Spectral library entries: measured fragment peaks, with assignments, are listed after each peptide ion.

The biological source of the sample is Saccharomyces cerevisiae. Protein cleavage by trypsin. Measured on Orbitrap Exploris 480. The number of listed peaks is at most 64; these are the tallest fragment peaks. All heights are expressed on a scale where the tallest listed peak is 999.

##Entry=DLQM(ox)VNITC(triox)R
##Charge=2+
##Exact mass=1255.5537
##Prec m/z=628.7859
M/Z  abundance  ion
999.497  848
998.494  813
900.384  68  y7
851.426  718
836.398  51  y7-CH4SO
753.356  117  y6
736.333  32  y6-NH3
688.509  26
688.362  530
665.257  36
654.286  311  y5
637.262  105  y5-NH3
636.282  34  y5-H2O
620.237  48
619.815  70
617.324  212
603.276  26  b5
572.312  28
564.302  61
563.798  60
555.786  25
550.239  47
540.244  193  y4
522.248  56
504.212  148  b4
488.283  164
486.201  25  b4-H2O
472.185  27
427.160  617  y3
417.181  41
409.149  49  y3-H2O
405.214  239
403.199  39
387.203  123
375.204  69
369.190  83
361.154  25  internal M(ox)VN
359.211  30
357.176  187  b3
345.189  55
339.166  35  b3-H2O
326.113  390  y2
311.136  29
304.165  96
283.144  79
276.102  60
259.076  88
258.143  86
246.146  54
240.134  591
229.118  133  b2
222.124  116
219.116  26
201.123  486  a2
201.087  34
195.112  25
195.077  33
175.119  873  y1
144.081  28
136.076  57
129.102  999
120.081  83
102.055  28
101.071  225  imm Q
$$$$
Certainty: 0.90

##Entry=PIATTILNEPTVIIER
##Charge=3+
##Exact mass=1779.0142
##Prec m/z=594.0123
M/Z  abundance  ion
1070.582  95  y9
1052.573  40  y9-H2O
957.539  42
956.551  73  y8
875.435  60
839.004  61
827.497  787  y7
810.477  49  y7-NH3
809.487  127  y7-H2O
804.403  51
777.461  425
740.436  65
730.448  261  y6
720.919  296
710.445  64  b7
692.432  41  b7-H2O
691.309  42
629.399  246  y5
597.361  158  b6
583.326  58  y10-H2O²⁺
579.353  200  b6-H2O
565.312  38
561.340  52
530.331  313  y4
484.276  124  b5
466.269  181  b5-H2O
448.256  64
417.246  149  y3
414.254  128  y7²⁺
411.259  50  internal PTVI
390.207  80
383.230  48  b4
369.217  41
365.218  47  b4-H2O
356.073  166
355.070  86
318.180  266
316.115  60
312.179  91
286.012  39
282.181  96  b3
280.164  41
277.122  999
249.127  434
245.077  104
244.094  54  internal NE
228.135  155  internal LN
226.083  63  internal NE-H2O
215.140  39  internal TI
211.145  90  b2
205.098  143
201.124  45  internal TV
200.139  213  internal LN-CO
199.108  53  internal PT
183.150  136  a2
183.113  69  internal TV-H2O
181.099  54  internal PT-H2O
175.120  146  y1
171.114  39  internal PT-CO
155.119  39
136.076  113
129.102  72
120.081  120
102.055  201  imm E
$$$$
Certainty: 0.99